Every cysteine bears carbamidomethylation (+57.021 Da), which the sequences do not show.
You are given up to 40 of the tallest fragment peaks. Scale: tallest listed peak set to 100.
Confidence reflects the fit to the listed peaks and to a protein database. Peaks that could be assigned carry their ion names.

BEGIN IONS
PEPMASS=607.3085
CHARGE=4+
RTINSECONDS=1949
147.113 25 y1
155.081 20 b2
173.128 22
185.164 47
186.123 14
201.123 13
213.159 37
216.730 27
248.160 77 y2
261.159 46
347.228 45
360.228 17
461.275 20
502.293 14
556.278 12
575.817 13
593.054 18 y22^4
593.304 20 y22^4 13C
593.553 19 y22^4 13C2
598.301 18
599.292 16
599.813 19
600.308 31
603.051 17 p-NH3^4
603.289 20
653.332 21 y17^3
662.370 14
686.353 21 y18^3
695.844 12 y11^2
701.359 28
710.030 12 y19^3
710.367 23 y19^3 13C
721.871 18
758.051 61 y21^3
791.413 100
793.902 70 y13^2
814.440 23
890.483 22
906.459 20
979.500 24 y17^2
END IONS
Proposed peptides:
1. GPGSAVGEGKPVLTEEERQEQTK, 90%
Precursor error: -1.5 ppm; Matched intensity: 40%; Bond coverage: 9 of 22; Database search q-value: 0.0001; Source protein: UBX domain-containing protein 1 (UBXN1, Q32KW2); Protein positions: 74-96; Organism: Bos taurus; Order not shown by the fragments: G3-S4, G7-K10, P11-V12, L13-Q21

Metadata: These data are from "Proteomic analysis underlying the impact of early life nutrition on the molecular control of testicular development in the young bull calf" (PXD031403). Sample from Bos taurus. Recorded for this sample: material: testes parenchyma. The protease here was trypsin. Tandem mass spectra were obtained on Q Exactive by means of HCD fragmentation.